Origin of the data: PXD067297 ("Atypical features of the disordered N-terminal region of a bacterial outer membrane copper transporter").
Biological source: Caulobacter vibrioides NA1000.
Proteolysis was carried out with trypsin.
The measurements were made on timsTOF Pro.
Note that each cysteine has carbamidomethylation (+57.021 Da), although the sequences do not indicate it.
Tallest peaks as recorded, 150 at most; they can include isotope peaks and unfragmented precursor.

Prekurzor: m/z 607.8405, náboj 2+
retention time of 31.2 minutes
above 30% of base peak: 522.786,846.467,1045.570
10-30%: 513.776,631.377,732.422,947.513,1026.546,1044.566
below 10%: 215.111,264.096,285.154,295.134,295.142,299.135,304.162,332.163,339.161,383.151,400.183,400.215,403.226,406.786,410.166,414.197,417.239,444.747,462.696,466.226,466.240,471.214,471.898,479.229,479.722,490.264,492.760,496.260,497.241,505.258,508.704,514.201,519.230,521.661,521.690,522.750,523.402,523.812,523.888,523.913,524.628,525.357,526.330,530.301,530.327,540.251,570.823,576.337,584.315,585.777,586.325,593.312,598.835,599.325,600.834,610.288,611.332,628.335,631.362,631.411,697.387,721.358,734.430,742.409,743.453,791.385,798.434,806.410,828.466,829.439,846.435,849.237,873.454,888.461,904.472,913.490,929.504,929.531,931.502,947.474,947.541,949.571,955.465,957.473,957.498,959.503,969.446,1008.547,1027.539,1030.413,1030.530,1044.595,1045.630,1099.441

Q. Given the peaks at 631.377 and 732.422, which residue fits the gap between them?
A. Gap of 101.045 observed, consistent with residue mass 101.048 for threonine (T).

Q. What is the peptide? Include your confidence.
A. GLPTNTTLLER
Estimated probability: 99%

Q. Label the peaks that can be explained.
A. y2 (304.162), y3 (417.239), y4 (530.327), y5 (631.377), y6 (732.422), y7 (846.467), y8 (947.513), y9 (1044.566), y9++ (522.786), b8 (798.434), y3-NH3 (400.215), y7-NH3 (829.439), y8-H2O (929.504), y9-H2O (1026.546), y9-H2O++ (513.776), y10-NH3++ (570.823), b5-NH3 (466.226), parent-H2O++ (598.835), parent-NH3++ (599.325), internal PTNT (414.197)

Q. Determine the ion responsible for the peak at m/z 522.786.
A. The signal at m/z 522.786 corresponds to y9++, namely the last 9 residues (PTNTTLLER), charge 2+.

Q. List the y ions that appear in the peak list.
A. y2, y3, y4, y5, y6, y7, y8 and y9.

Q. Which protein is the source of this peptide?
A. NAD-specific glutamate dehydrogenase GdhZ (gdhZ, A0A0H3C571), residues 1243 to 1253.

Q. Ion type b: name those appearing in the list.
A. b8.